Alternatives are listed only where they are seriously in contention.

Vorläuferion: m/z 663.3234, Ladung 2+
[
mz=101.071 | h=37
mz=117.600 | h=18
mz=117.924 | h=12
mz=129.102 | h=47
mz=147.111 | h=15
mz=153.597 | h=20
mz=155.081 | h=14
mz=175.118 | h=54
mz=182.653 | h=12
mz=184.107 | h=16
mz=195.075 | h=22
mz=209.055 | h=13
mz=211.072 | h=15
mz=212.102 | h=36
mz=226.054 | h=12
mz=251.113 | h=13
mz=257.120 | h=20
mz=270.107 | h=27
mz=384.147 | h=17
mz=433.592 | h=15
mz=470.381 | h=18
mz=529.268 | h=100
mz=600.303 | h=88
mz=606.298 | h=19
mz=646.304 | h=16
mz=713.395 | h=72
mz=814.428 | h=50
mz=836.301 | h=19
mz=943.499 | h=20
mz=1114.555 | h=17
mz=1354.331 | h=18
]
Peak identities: 175.118 y1 +R | 529.268 y5 | 600.303 y6 +A | 713.395 y7 +I | 814.428 y8 +T | 1114.555 y11 +GDQ | 606.298 y12++ +P | 212.102 b2 +NP | 384.147 b4 +GD | 195.075 b2-NH3 | 251.113 b3-H2O | 184.107 a2 | 155.081 internal-PG | 270.107 internal-PGD | 101.071 immonium Q
Top candidate: NPGDQTIAPGAER - 0.99
Formula: C54H88N18O21
Mass error: -3.7 ppm
Explained intensity: 67%
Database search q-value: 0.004
Termini: one end was not made by the enzyme
Residues the ladder does not order: G3-D4, P9-E12

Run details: The sample was obtained from Nitrospira moscoviensis. Recorded for this sample: run type: fraction series; strain: M-1; genome: NZ_CP011801.1; material: cells; medium: NOB mineral salts medium with nitrite; setting: membrane bioreactor, steady state; extract: soluble protein fraction, high pH reversed-phase fractionated; fraction: high pH fraction 1. Digest: trypsin. The measurements were made on Q Exactive.